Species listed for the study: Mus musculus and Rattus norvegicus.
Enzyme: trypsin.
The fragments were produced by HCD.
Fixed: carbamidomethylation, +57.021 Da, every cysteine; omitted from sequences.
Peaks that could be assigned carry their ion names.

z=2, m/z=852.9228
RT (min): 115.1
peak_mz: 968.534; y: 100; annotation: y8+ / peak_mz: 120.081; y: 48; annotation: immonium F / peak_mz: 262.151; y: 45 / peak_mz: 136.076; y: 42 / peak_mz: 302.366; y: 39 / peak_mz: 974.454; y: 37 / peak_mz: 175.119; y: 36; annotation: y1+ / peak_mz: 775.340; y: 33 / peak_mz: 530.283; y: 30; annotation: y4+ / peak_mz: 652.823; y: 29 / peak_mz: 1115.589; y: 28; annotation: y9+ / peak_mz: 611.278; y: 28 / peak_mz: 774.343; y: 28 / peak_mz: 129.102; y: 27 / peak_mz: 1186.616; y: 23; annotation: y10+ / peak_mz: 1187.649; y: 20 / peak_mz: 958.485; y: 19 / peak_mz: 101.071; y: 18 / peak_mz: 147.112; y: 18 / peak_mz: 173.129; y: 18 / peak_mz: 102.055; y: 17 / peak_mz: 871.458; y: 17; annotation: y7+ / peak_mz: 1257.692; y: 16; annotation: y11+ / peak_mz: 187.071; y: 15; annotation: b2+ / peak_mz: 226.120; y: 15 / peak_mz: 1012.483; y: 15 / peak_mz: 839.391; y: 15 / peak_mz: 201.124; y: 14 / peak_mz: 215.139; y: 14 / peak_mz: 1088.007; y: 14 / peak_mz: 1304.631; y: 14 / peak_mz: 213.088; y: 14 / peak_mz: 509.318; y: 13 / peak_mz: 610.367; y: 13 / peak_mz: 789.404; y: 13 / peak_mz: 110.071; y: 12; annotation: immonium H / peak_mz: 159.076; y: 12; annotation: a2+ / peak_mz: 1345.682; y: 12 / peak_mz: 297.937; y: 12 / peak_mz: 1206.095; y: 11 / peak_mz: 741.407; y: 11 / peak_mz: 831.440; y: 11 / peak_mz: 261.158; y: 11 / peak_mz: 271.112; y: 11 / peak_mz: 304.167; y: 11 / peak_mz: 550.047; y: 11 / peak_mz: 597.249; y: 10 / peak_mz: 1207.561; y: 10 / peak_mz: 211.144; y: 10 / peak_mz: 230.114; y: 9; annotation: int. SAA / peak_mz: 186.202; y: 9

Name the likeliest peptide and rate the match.
* DASSSAAFPILDHFAR | secure

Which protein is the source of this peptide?
Serine/threonine-protein kinase LMTK2 (Lmtk2, Q3TYD6, Mus musculus), residues 436 to 451.

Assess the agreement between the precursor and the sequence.
From the calculated m/z, 852.9206, an error of +2.5 ppm follows.

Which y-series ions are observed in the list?
y1, y4, y7, y8, y9, y10 and y11.

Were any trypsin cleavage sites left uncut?
No missed sites.